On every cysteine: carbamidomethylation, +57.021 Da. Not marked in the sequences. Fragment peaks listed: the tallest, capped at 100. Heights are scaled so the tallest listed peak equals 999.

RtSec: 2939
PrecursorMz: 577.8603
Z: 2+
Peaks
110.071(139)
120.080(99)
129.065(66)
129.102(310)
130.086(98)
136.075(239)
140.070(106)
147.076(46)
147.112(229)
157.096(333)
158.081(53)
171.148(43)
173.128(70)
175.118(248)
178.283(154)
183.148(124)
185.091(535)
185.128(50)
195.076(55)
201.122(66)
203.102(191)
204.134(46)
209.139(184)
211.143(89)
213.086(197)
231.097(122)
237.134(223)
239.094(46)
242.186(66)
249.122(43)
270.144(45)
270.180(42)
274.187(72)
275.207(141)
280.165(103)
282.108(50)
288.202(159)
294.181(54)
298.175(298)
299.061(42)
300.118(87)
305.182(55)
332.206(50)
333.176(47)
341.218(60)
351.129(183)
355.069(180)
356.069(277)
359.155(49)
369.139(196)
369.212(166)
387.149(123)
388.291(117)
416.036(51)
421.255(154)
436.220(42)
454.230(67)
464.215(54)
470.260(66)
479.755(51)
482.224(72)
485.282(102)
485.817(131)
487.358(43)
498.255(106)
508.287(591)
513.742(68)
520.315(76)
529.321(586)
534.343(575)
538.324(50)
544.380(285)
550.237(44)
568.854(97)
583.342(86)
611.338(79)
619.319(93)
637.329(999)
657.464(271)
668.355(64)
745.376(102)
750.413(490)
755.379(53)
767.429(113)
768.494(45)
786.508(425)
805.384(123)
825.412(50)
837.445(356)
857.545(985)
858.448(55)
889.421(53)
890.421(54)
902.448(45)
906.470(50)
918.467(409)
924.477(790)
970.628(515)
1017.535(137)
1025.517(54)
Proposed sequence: SPLAELGVLKK
Assignment confidence: 0.99
Modifications: none | Precursor mass error: -0.9 ppm | Cleavages seen: 10 of 10 | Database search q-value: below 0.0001 | Source protein: DNA excision repair protein ERCC-6-like (ERCC6L, Q2NKX8) | Location: 399-409 | Protein's organism: Homo sapiens | Order taken from the database: none
Interpreted peaks: 147.112 = y1 +K; 275.207 = y2 +K; 388.291 = y3 +L; 487.358 = y4 +V; 544.380 = y5 +G; 657.464 = y6 +L; 786.508 = y7 +E; 857.545 = y8 +A; 970.628 = y9 +L; 485.817 = y9²⁺; 534.343 = y10²⁺ +P; 185.091 = b2 +SP; 298.175 = b3 +L; 369.212 = b4 +A; 498.255 = b5 +E; 611.338 = b6 +L; 668.355 = b7 +G; 767.429 = b8 +V; 129.102 = y1-H2O; 130.086 = y1-NH3; 768.494 = y7-H2O; 280.165 = b3-H2O; 157.096 = a2; 270.180 = a3; 341.218 = a4; 470.260 = a5; 583.342 = a6; 568.854 = parent-H2O²⁺

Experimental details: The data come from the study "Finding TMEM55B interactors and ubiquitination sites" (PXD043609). Sampled organism(s): Homo sapiens. Conditions of this sample: strain: U2OS; material: cells; genotype: overexpression of TMEM55B-GFP; extract: GFP immunoprecipitation, gel bands. The peptides come from proteins digested with trypsin. The instrument was Orbitrap Fusion Lumos, and the fragmentation method was HCD.